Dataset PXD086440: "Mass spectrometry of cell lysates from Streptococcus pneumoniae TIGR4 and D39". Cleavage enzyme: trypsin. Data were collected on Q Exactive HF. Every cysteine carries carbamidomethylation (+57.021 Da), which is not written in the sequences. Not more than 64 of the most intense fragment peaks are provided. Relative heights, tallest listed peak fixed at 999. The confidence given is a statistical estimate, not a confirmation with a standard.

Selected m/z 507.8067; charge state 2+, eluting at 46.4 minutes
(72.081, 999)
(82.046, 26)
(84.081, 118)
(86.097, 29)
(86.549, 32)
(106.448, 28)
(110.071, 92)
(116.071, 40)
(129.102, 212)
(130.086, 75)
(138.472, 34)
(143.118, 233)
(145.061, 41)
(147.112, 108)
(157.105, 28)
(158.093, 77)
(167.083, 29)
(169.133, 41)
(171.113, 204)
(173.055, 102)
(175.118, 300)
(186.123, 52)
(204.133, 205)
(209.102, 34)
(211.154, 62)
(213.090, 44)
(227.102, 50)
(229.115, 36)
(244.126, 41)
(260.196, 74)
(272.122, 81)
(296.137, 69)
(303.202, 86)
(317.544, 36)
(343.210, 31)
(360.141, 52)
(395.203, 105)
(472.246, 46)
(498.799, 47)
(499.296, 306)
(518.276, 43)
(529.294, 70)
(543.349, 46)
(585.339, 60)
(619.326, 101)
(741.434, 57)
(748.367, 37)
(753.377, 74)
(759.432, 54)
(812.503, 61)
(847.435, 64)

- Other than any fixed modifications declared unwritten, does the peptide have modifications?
  No, none to report.

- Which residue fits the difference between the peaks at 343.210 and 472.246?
  A residue mass of 129.043, that of glutamate (E), matches the observed gap of 129.036.

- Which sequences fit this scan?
  RVSELVGVR
Match probability: 0.99

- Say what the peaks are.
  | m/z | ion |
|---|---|
| 72.081 | V immonium |
| 86.097 | L/I immonium |
| 158.093 | y1-NH3 |
| 175.118 | y1 |
| 343.210 | b3 |
| 472.246 | b4 |
| 498.799 | prec-H2O++ |
| 499.296 | prec-NH3++ |
| 585.339 | b5 |
| 741.434 | b7 |
| 759.432 | y7 |

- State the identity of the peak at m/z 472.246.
  The ion at m/z 472.246 is b4, corresponding to the first 4 residues (RVSE), charge 1+.

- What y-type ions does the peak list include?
  y1 and y7.

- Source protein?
  Adenylosuccinate synthetase (purA, Q04N48, Streptococcus pneumoniae), residues 399 to 407.

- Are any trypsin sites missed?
  1 altogether: after R1.